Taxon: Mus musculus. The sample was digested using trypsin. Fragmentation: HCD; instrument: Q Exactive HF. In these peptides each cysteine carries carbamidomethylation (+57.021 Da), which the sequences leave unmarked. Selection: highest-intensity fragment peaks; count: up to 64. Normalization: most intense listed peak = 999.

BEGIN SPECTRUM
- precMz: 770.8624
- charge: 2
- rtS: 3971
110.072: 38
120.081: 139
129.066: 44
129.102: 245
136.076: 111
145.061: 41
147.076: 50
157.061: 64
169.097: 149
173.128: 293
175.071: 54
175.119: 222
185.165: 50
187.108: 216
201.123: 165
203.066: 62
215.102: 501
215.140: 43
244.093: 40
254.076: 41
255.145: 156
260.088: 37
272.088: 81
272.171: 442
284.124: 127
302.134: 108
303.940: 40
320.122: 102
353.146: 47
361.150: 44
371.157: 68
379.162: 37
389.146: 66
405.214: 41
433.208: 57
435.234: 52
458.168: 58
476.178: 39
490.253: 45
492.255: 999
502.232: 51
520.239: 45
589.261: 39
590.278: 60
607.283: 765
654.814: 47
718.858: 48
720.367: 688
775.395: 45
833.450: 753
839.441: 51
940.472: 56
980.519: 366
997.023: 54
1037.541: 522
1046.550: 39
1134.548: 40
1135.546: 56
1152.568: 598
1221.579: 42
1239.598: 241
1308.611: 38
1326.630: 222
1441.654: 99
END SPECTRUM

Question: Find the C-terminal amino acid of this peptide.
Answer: Arginine, i.e. R.

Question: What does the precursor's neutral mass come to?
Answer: Evaluating 2 × (m/z − 1.00728) gives 1539.710 Da.

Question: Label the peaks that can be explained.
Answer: 492.255 y4, 607.283 y5, 833.450 y7, 720.367 y6, 1152.568 y10, 1037.541 y9, 215.102 b2, 272.171 y2, 980.519 y8, 1239.598 y11, 175.119 y1, 1326.630 y12, 187.108 a2, 255.145 y2-NH3, 120.081 immonium F, 284.124 b3-H2O, 136.076 immonium Y, 302.134 b3, 320.122 internal N(deam)GF, 1441.654 y13, 371.157 b4-H2O, 157.061 internal SS-H2O, 203.066 internal DS, 433.208 internal N(deam)GFL, 1135.546 y10-NH3, 175.071 internal SS, 435.234 y3, 147.076 internal SS-CO, 654.814 y12-H2O(2+), 1221.579 y11-H2O, 1134.548 y10-H2O, 1308.611 y12-H2O, 260.088 internal SN(deam)G

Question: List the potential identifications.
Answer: VDSSN(deam)GFLIDGYPR, confident

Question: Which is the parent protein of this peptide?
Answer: Adenylate kinase isoenzyme 1 (Ak1, Q9R0Y5), residues 84 to 97.

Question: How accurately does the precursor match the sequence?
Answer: The calculated m/z comes out at 770.8675, for an error of -6.7 ppm.